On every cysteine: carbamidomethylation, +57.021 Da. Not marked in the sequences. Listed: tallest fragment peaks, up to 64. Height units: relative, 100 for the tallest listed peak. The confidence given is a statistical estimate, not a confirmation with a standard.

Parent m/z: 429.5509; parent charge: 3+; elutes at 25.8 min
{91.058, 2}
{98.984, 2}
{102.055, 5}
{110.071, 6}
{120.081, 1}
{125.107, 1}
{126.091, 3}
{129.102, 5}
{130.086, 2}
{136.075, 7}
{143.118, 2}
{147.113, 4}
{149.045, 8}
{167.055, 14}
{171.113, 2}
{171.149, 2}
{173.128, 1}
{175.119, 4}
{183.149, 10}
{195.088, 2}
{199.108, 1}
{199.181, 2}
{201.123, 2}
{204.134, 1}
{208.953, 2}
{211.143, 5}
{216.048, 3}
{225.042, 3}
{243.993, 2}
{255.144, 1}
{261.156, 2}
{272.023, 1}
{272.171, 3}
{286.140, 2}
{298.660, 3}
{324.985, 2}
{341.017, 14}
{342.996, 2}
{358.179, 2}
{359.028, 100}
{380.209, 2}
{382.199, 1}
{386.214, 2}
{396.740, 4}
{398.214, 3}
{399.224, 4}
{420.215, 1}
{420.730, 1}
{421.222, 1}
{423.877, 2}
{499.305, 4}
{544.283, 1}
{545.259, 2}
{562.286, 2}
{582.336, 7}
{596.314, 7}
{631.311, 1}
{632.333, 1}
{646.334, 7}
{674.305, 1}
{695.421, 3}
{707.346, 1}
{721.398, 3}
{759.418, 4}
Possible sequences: {"(ac)-KDLYEPTHGGK": 0.85, "none of these": 0.15}
Modified residues: acetylation on the N-terminus
Formula: C57H87N15O19
Precursor error: +0.5 ppm
Explained intensity: 21%
Bond coverage: 9 of 10
Observed mass: 1285.631 Da
Stretches of unproven order: P6-T7
Fragment matches: 102.055 immonium E, 110.071 immonium H, 129.102 y_1-H2O, 130.086 y_1-NH3, 136.075 immonium Y, 143.118 a_1, 147.113 y_1, 171.113 b_1, 204.134 y_2, 261.156 y_3, 286.140 b_2, 298.660 y_6²⁺, 382.199 b_3-NH3, 398.214 y_4, 399.224 b_3, 423.877 precursor-NH3³⁺, 545.259 b_4-NH3, 562.286 b_4, 596.314 y_6, 674.305 b_5-NH3, 707.346 y_7-H2O

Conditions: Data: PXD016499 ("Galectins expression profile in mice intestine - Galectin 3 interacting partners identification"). Material from Mus musculus was analysed. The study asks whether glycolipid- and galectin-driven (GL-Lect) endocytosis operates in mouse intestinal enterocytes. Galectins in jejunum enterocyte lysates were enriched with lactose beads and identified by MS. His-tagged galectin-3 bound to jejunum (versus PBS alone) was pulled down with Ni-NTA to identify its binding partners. The sample: strain: C57BL/6; material: jejunum enterocytes. Cleaved with trypsin. How were the ions fragmented? By HCD.